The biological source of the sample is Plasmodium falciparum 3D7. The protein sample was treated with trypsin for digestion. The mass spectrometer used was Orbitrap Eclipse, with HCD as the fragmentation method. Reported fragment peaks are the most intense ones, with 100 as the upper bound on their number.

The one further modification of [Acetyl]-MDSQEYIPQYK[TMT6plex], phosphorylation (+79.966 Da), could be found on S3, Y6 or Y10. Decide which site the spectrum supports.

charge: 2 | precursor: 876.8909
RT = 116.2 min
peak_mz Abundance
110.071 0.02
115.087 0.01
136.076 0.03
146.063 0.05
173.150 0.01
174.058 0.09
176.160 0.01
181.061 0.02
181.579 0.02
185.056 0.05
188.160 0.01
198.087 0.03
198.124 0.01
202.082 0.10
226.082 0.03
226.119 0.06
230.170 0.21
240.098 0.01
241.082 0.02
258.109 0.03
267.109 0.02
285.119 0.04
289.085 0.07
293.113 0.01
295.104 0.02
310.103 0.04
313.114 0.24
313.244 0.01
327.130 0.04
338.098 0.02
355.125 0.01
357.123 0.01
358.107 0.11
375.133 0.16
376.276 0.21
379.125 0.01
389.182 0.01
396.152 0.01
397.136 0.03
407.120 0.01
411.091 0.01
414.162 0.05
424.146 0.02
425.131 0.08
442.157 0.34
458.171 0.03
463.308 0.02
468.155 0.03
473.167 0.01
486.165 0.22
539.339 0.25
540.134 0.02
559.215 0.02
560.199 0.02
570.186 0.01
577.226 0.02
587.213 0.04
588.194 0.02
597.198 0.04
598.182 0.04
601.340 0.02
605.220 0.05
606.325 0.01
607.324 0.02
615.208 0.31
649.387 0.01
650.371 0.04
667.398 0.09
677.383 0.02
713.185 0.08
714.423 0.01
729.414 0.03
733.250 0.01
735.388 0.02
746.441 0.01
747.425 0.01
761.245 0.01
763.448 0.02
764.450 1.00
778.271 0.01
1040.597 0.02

The site is S3, that is, [Acetyl]-MDS[Phospho]QEYIPQYK[TMT6plex]. On the basis of b5 at 713.185 and y6 at 1040.597, the site that fits is S3, not Y6. Placement on S3 fits y2 at 539.339, y3 at 667.398 and y4 at 764.450; placement on Y10 does not.

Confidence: 0.99
Labelled peaks:
- y1, 376.276
- y2, 539.339
- y3, 667.398
- y4, 764.450
- y6, 1040.597
- b1, 174.058
- b2, 289.085
- b5, 713.185
- y3-18, 649.387
- y3-17, 650.371
- y4-18, 746.441
- y4-17, 747.425
- b3-98, 358.107
- b4-98, 486.165
- b5-98, 615.208
- b6-98, 778.271
- a1, 146.063
- int PQ-28, 198.124
- int PQ, 226.119
- int QE-18, 240.098
- int QE, 258.109
- int EY, 293.113
- int PQY, 389.182
- int DS[Phospho]Q, 411.091
- int DS[Phospho]QE, 540.134
- imm(Y), 136.076
- tag ion, 230.170